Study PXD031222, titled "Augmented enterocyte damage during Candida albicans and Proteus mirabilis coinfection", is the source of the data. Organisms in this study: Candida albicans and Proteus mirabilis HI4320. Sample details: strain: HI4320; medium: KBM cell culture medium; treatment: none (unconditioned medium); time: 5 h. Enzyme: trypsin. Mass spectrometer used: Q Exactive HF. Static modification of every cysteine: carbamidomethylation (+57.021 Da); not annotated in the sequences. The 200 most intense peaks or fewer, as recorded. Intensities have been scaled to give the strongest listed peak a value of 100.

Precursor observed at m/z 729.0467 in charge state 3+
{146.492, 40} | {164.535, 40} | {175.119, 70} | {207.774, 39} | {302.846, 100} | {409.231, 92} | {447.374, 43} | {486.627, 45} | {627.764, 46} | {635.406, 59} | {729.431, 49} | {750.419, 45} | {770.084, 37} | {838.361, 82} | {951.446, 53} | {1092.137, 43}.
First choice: [+42.0106]-SDNHTLQIEEILDLLPHR
Confidence: 90%
Alternatives: nothing close
Modified residues: acetylation on the N-terminus | Formula: C95H153N27O32 | Theoretical neutral mass: 2184.1175 Da | Bond coverage: 6 of 17 | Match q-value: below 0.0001 | Protein match: 3-hydroxyacyl-[acyl-carrier-protein] dehydratase FabZ (fabZ, B4F259)
Annotation:
  175.12 y1+
  409.23 y3+
  635.41 y5+
  750.42 y6+
  838.36 b7+
  951.45 b8+